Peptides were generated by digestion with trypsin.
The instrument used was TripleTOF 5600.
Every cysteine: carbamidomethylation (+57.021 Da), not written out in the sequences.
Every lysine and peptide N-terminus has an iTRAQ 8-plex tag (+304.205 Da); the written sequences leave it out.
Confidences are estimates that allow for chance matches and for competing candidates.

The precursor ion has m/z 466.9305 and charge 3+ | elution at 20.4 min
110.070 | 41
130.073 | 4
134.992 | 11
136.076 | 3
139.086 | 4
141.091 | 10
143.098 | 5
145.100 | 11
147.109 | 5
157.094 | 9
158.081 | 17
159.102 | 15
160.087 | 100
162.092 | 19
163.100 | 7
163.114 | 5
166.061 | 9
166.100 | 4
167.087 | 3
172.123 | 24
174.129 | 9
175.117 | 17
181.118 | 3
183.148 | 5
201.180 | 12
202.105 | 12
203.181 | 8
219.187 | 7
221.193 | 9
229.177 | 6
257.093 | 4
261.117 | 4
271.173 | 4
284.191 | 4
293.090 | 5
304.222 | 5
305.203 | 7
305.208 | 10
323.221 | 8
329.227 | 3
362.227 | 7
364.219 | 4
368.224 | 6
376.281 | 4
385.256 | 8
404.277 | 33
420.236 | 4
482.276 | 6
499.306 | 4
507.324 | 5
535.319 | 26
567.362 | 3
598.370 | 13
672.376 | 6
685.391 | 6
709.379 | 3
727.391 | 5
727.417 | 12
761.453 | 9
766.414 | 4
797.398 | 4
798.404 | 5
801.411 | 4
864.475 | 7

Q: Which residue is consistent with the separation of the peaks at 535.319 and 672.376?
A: The residue mass of histidine (H) is 137.059, which matches the gap of 137.057.

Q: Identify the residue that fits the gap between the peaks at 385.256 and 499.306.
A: Here the gap is 114.050, a match for asparagine (N) with its residue mass of 114.043.

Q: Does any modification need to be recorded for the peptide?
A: No, there is none to report.

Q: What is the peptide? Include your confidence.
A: VMHEVNPIR, 0.99

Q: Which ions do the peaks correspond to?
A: 110.070 = immonium H | 175.117 = y1+ | 271.173 = y2-NH3+ | 368.224 = y3-NH3+ | 376.281 = a1+ | 385.256 = y3+ | 404.277 = b1+ | 482.276 = y4-NH3+ | 499.306 = y4+ | 507.324 = a2+ | 535.319 = b2+ | 598.370 = y5+ | 672.376 = b3+ | 727.417 = y6+ | 801.411 = b4+ | 864.475 = y7+

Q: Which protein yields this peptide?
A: Protocadherin-19 (Pcdh19, Q80TF3), residues 1118 to 1126.

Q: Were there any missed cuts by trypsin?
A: No site was missed.